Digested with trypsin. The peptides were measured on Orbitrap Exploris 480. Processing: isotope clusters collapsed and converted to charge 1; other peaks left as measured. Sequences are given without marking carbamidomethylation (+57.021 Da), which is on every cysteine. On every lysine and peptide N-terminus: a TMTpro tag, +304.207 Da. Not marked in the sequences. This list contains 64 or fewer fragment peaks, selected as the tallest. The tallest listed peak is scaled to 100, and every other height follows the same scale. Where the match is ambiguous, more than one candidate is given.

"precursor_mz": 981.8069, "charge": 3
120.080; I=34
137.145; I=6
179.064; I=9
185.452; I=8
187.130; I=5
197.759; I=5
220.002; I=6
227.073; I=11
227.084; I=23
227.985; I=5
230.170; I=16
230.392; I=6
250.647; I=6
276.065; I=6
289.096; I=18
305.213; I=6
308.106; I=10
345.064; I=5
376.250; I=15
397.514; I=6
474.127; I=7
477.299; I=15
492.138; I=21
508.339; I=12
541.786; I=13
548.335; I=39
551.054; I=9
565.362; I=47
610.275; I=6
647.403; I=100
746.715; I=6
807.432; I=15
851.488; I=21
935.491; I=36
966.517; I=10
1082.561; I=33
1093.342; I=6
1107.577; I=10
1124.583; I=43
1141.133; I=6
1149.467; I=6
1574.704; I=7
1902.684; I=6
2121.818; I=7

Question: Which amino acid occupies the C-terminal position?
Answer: K = lysine.

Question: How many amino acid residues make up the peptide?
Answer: 22 amino acid residues.

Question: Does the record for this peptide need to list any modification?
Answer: Nope.

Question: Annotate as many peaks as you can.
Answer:
mz,ion
508.339,y2
565.362,y3
851.488,y6
966.517,y7
1124.583,y9
376.250,b1
477.299,b2
548.335,b3
647.403,b4
807.432,b5
935.491,b6
1082.561,b7
276.065,CD internal
289.096,CQ internal
308.106,FC internal
492.138,CDTD internal
120.080,immonium F
305.213,tag ion

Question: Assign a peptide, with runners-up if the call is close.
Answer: ATAVCQFCDTDFVGTDGTQGGK [firm, 99%]

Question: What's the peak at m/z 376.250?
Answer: The peak at m/z 376.250 comes from b1, that is, the first residue (A), charge 1+.

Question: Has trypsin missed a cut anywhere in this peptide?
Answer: It has none.